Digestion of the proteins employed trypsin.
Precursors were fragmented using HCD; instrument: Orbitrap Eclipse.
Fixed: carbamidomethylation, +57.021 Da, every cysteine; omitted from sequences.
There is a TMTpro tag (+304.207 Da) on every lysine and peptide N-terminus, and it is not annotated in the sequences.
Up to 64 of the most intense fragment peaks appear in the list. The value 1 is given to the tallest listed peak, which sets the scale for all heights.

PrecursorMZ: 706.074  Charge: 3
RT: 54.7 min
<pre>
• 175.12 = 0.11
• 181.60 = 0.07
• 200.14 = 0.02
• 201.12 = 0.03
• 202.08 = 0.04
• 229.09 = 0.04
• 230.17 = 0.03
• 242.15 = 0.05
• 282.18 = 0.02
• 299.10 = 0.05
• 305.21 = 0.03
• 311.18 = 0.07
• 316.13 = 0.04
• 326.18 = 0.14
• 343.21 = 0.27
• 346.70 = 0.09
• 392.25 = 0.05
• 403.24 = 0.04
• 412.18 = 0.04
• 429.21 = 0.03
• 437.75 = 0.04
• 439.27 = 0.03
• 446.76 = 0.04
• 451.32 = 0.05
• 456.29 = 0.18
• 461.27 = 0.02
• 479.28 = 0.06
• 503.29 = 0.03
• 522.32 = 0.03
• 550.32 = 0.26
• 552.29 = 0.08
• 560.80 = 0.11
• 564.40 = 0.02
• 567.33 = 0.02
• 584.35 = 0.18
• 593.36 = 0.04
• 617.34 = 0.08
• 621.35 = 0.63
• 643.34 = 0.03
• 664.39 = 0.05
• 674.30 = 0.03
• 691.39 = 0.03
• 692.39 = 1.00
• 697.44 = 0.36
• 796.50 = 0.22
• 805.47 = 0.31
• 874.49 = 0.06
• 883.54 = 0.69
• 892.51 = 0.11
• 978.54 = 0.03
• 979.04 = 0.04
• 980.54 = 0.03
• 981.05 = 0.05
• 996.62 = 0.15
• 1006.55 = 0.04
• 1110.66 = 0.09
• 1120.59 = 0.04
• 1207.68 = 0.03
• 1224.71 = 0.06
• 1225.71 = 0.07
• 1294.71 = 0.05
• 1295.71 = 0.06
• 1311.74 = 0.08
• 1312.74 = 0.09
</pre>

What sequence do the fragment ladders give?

Neutral mass 2115.200 Da (precursor m/z 706.074, 3+).

With water plus a proton (19.018) as the starting point, the y ladder from the C-terminus reads:
y1 175.12: +156.10 = R
y3 343.21: +168.09 = a mass that would fit A + P
y4 456.29: +113.08 = L/I
y5 584.35: +128.06 = Q
y6 697.44: +113.09 = L/I
y7 796.50: +99.06 = V
y8 883.54: +87.04 = S
y9 996.62: +113.08 = L/I
y10 1110.66: +114.04 = N
y11 1224.71: +114.05 = N
y12 1311.74: +87.03 = S
Difference between MH+ and the last y ion: 804.47 = a stretch that the mass alone does not identify

b series, reading in from the N-terminus, initial value a proton (1.007):
b1 392.25: +391.24 = S with the terminal +304.21
b2 479.28: +87.03 = S
b3 550.32: +71.04 = A
b4 621.35: +71.03 = A
b5 692.39: +71.04 = A
b6 805.47: +113.08 = L/I
b7 892.51: +87.04 = S
b8 1006.55: +114.04 = N
b9 1120.59: +114.04 = N

These steps get as far as SSAAALSNNLSVLQL[168.09 Da]R, leaving the gaps open. I and L are not distinguished.

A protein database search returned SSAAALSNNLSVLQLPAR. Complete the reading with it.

168.09 = PA (calculated 168.090)
Peptide mass: 2115.197 Da (calculated).

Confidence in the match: 99%
What each peak is:
| m/z | ion |
|---|---|
| 175.12 | y1+ +R |
| 343.21 | y3+ +PA |
| 456.29 | y4+ +L |
| 584.35 | y5+ +Q |
| 697.44 | y6+ +L |
| 796.50 | y7+ +V |
| 883.54 | y8+ +S |
| 996.62 | y9+ +L |
| 1110.66 | y10+ +N |
| 1224.71 | y11+ +N |
| 1311.74 | y12+ +S |
| 392.25 | b1+ +S |
| 479.28 | b2+ +S |
| 550.32 | b3+ +A |
| 621.35 | b4+ +A |
| 692.39 | b5+ +A |
| 805.47 | b6+ +L |
| 892.51 | b7+ +S |
| 1006.55 | b8+ +N |
| 1120.59 | b9+ +N |
| 326.18 | y3-NH3+ |
| 439.27 | y4-NH3+ |
| 567.33 | y5-NH3+ |
| 1207.68 | y11-NH3+ |
| 1294.71 | y12-NH3+ |
| 461.27 | b2-H2O+ |
| 874.49 | b7-H2O+ |
| 522.32 | a3+ |
| 593.36 | a4+ |
| 664.39 | a5+ |
| 201.12 | internal-LS |
| 202.08 | internal-SN |
| 229.09 | internal-NN |
| 242.15 | internal-LQ |
| 282.18 | internal-LPA |
| 316.13 | internal-SNN |
| 429.21 | internal-LSNN |
| 305.21 | cleaved tag |
| 1225.71 | y11+ M+1 |
| 1295.71 | y12-NH3+ M+1 |
| 1312.74 | y12+ M+1 |